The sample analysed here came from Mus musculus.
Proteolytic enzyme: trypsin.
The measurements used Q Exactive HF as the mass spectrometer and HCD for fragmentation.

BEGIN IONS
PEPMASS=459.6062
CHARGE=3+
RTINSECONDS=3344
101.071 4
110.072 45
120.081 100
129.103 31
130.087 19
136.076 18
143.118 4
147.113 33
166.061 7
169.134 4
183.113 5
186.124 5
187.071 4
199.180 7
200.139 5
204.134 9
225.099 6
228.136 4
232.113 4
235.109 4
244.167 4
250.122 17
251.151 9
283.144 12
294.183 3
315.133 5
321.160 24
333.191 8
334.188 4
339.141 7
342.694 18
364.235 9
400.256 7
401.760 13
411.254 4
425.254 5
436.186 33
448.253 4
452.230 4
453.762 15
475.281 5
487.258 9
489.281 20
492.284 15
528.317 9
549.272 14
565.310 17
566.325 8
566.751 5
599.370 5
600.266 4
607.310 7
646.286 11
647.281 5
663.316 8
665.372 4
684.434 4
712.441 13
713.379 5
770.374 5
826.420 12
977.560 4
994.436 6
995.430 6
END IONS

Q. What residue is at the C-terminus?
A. Lysine [K].

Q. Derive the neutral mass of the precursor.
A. 1375.797 Da [(m/z − 1.00728) × 3].

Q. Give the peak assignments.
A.
110.072: immonium H
129.103: y1-H2O
130.087: y1-NH3
147.113: y1
186.124: b3++
204.134: y2
333.191: y7++
364.235: internal-LIH
400.256: y4
425.254: b7++
453.762: b8++
489.281: b9++
528.317: y6
665.372: y7
712.441: b6
977.560: b9

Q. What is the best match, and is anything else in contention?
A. TLRDLIHGAPVGK (firm)